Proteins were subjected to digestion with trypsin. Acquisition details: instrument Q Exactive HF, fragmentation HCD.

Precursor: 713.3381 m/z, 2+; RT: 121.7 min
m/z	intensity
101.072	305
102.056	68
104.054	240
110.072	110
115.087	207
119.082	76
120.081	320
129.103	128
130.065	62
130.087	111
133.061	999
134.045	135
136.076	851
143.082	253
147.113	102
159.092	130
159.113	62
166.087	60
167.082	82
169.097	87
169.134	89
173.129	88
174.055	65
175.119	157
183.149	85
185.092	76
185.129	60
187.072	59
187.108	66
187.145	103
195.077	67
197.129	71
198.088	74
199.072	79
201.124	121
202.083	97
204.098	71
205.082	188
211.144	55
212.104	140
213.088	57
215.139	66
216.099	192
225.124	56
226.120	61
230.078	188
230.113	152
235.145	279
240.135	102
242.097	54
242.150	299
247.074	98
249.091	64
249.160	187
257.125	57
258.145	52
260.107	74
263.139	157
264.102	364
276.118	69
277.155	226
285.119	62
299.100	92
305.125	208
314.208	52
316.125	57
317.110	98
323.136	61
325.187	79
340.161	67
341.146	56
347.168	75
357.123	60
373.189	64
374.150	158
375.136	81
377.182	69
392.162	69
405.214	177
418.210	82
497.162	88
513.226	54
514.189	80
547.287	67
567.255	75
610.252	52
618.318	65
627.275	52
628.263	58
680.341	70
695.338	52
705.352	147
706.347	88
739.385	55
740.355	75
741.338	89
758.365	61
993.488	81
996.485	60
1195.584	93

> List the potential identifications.
DNSQSILYLQMN [99%]

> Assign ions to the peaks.
ion	m/z
Imm-Q	101.07
Imm-M	104.05
y1	133.06
Imm-Y	136.08
a2	202.08
b2	230.08
y2-NH3	247.07
y2	264.10
b3-H2O	299.10
SIL internal	314.21
b3	317.11
LQM internal	373.19
y3-H2O	374.15
y3-NH3	375.14
y3	392.16
YLQ internal	405.21
b5-H2O	514.19
b6-H2O	627.28
b6-NH3	628.26
b7-H2O	740.36
b7-NH3	741.34
b7	758.37